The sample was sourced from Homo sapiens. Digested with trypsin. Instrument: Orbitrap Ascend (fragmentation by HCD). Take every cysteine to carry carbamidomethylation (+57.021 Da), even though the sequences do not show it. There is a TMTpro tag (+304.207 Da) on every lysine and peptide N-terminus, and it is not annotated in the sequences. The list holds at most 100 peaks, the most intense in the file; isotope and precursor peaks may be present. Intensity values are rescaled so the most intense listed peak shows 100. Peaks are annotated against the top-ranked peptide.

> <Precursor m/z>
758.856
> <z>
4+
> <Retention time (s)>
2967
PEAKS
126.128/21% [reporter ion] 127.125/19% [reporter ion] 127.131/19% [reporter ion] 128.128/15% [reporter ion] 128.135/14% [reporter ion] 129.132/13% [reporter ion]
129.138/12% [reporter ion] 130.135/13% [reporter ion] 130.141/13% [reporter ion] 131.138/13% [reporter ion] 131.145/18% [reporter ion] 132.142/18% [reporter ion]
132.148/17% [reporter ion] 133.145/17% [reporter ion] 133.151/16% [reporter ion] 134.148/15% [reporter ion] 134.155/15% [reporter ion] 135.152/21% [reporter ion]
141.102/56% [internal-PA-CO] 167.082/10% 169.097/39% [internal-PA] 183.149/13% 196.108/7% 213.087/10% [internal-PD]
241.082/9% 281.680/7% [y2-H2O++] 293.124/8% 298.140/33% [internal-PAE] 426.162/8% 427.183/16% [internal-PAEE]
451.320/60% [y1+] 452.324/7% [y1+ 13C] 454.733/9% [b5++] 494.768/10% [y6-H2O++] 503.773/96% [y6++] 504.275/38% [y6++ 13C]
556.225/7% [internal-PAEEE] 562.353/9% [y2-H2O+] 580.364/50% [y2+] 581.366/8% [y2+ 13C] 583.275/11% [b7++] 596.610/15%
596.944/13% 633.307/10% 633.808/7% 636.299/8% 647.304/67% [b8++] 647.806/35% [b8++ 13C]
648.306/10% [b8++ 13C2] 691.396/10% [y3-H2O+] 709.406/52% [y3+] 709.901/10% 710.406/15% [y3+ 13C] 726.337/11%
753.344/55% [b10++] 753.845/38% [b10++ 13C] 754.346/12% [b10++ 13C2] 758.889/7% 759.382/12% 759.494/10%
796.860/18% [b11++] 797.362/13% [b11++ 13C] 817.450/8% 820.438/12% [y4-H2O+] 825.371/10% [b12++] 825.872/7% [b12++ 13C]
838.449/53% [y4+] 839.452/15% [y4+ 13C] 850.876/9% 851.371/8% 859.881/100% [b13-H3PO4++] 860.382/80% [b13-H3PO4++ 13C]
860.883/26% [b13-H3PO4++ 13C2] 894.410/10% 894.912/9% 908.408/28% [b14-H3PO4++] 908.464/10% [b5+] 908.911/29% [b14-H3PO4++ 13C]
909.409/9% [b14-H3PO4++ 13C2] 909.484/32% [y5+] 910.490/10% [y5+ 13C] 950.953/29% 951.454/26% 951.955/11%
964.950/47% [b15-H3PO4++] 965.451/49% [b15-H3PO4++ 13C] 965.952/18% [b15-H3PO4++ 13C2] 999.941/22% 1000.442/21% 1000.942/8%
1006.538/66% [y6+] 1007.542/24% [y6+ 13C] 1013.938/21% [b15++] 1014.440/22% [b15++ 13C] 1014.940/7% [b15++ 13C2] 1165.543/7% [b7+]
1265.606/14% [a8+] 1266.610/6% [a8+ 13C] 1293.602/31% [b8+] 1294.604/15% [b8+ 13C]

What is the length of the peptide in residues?
21 amino acid residues.

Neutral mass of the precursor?
In daltons, 3031.395, from (m/z − 1.00728) × 4.

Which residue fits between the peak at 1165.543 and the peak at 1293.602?
Delta = 128.059; match: glutamine (Q) (residue mass 128.059).

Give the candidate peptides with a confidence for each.
RSEACPCQPDSGS[Phospho]PLPAEEEK
Reliability: 95%

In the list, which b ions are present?
b5, b7, b8, b10, b11, b12 and b15.

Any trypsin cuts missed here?
Count: 1. Location: after R1.

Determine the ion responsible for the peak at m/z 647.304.
What appears at m/z 647.304 is b8++, namely the first 8 residues (RSEACPCQ), charge 2+.

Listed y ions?
y1, y2, y3, y4, y5 and y6.